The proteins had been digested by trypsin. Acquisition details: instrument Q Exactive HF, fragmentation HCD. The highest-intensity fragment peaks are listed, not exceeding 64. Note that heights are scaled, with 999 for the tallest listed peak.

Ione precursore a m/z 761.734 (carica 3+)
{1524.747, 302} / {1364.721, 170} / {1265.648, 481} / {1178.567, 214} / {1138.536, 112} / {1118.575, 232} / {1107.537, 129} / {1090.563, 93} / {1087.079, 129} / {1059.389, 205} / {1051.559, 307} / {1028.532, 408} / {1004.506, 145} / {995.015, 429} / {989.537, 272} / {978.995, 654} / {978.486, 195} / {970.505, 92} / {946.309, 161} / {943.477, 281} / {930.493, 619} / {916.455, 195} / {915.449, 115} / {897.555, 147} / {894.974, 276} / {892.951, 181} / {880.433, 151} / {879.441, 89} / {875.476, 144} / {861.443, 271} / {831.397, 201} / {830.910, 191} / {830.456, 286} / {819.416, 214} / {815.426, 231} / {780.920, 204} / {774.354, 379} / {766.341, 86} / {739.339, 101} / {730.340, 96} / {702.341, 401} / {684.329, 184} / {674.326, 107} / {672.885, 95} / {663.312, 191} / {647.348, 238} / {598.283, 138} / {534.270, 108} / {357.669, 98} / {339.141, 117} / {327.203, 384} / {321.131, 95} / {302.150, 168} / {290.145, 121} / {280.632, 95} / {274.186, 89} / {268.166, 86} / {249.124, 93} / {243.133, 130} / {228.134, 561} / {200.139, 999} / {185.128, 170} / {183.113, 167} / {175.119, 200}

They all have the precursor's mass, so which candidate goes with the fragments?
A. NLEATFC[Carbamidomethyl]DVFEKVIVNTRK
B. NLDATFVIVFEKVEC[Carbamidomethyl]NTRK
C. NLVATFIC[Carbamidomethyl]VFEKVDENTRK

Answer C: NLVATFIC[Carbamidomethyl]VFEKVDENTRK.

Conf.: 99%
Fragment assignments: 200.139 a2; 228.134 b2; 327.203 b3; 647.348 y5; 819.416 y13 2+; 861.443 y7; 892.951 y14 2+; 943.477 y15 2+; 978.995 y16 2+; 989.537 y8; 1028.532 y17 2+; 1118.575 y9; 1265.648 y10; 1364.721 y11; 1524.747 y12